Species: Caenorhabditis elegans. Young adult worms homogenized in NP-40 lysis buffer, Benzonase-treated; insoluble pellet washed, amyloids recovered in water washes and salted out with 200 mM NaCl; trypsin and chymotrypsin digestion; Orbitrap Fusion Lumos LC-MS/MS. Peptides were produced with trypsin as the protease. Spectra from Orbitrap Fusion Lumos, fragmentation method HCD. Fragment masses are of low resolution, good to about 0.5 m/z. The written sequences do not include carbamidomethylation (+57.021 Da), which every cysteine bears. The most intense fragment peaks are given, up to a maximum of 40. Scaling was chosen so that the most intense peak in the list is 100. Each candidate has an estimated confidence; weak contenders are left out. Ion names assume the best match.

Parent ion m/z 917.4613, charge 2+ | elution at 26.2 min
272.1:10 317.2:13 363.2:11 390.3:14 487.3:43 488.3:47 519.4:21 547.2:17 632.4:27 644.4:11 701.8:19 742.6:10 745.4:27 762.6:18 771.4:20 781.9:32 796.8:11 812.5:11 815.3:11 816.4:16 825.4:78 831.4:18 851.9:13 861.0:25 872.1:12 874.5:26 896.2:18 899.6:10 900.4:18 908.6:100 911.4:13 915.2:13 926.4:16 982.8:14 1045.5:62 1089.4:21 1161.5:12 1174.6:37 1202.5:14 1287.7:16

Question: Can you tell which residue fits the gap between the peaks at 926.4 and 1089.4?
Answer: The separation is 163.0, consistent with tyrosine (Y) at residue mass 163.1.

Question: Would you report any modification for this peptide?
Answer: None.

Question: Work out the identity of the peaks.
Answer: 272.1 -> b3, 390.3 -> y3, 519.4 -> y4, 547.2 -> b5, 632.4 -> y5, 644.4 -> y10(2+), 701.8 -> y11(2+), 745.4 -> y6, 771.4 -> b7-H2O, 781.9 -> y12(2+), 816.4 -> y13-H2O(2+), 825.4 -> y13(2+), 861.0 -> y14(2+), 926.4 -> b8, 1045.5 -> y8, 1089.4 -> b9, 1174.6 -> y9, 1202.5 -> b10, 1287.7 -> y10

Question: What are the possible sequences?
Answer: LASCDIEHYLLEKSR
How sure: 99%

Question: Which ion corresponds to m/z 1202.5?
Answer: The ion b10 accounts for m/z 1202.5: the first 10 residues (LASCDIEHYL), charge 1+.

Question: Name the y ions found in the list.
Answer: y3, y4, y5, y6, y8, y9, y10, y11, y12, y13 and y14.

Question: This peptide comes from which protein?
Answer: Myosin-1 (myo-1, P02567), residues 256 to 270 (shared; other genes: 1).